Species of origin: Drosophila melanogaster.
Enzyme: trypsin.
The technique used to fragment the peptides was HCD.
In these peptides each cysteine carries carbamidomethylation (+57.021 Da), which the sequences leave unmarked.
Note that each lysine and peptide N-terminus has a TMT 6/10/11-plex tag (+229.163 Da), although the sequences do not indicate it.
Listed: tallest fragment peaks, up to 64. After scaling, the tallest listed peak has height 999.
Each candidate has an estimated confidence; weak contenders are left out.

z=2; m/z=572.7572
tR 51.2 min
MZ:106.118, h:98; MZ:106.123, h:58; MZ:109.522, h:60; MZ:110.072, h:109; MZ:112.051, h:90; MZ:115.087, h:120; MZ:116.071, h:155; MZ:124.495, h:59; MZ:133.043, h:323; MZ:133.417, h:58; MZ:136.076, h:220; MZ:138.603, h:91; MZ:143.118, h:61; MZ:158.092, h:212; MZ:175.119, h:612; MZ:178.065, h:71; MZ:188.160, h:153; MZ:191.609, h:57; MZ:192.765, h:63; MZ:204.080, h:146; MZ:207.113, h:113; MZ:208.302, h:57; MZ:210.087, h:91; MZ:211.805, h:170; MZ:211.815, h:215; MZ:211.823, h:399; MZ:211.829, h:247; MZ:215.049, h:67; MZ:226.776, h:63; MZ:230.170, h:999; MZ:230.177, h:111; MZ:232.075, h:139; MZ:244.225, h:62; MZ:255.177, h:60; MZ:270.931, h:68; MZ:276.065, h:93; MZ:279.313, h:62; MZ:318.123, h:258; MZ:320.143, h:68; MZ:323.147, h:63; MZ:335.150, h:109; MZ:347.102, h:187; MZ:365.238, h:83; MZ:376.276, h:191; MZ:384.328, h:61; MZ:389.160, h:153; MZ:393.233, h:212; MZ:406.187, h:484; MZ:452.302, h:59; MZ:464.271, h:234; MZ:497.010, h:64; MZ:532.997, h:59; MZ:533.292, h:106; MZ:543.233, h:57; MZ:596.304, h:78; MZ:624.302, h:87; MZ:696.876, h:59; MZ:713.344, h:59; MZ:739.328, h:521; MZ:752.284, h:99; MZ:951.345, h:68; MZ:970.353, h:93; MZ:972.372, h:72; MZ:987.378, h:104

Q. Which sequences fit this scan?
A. YACDACR, probability 99%

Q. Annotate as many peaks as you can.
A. 175.119 = y1, 335.150 = y2, 406.187 = y3, 752.284 = y6, 393.233 = b1, 464.271 = b2, 624.302 = b3, 739.328 = b4, 158.092 = y1-NH3, 318.123 = y2-NH3, 389.160 = y3-NH3, 365.238 = a1, 596.304 = a3, 347.102 = int(ACD), 133.043 = imm C(cam), 136.076 = imm Y, 230.170 = whole tag